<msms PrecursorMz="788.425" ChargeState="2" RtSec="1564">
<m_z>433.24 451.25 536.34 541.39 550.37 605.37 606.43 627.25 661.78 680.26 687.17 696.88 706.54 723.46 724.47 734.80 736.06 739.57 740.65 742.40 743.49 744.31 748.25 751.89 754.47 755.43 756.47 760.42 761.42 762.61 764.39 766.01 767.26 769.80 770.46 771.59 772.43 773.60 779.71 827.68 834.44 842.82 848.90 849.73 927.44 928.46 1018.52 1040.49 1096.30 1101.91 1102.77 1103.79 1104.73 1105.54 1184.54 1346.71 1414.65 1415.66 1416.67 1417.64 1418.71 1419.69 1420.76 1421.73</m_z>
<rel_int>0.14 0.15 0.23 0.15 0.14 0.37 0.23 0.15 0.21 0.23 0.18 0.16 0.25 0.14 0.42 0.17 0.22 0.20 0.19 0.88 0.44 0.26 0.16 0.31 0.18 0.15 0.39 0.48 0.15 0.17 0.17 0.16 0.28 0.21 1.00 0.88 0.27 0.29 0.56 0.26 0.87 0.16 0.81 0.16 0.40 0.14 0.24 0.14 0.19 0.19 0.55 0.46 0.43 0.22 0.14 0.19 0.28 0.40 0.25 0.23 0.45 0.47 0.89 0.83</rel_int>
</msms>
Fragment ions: 536.34 b(3), 627.25 y(6)-18, 706.54 b(5), 742.40 y(7), 743.49 y(7) isotope, 779.71 p-18^2+, 834.44 b(6), 927.44 y(9), 928.46 y(9) isotope, 1018.52 b(8), 1040.49 y(10), 1184.54 y(12)
Potential peptides:
1) (tmtpro)-SGSLGQPSPSAQR (99%)
Modifications: a TMTpro tag on the N-terminus
Molecular formula: C59[13C]7H111N19[15N]2O23
Monoisotopic mass: 1574.8337 Da
Explained intensity: 22%
Bond coverage: 6 of 12
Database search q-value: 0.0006
Protein: Tensin-1 (TNS1, Q9HBL0)
Location: 1221-1233
Taxon: Homo sapiens
Order not fixed by the main ion series: G2-S3, P7-S8, P9-R13

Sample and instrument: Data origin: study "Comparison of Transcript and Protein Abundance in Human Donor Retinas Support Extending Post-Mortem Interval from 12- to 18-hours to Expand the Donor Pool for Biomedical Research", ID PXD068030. The sample under study is from Homo sapiens. Experimental condition: material: retina (macular punch inferior to fovea); mixed in multiplex: post-mortem interval 12 h and 18 h, 7 donors; fraction: high pH fraction 21% acetonitrile. Digest: trypsin. The mass spectrometer used was Orbitrap Eclipse, with CID as the fragmentation method. MS2 resolution: low (0.5 m/z tolerance).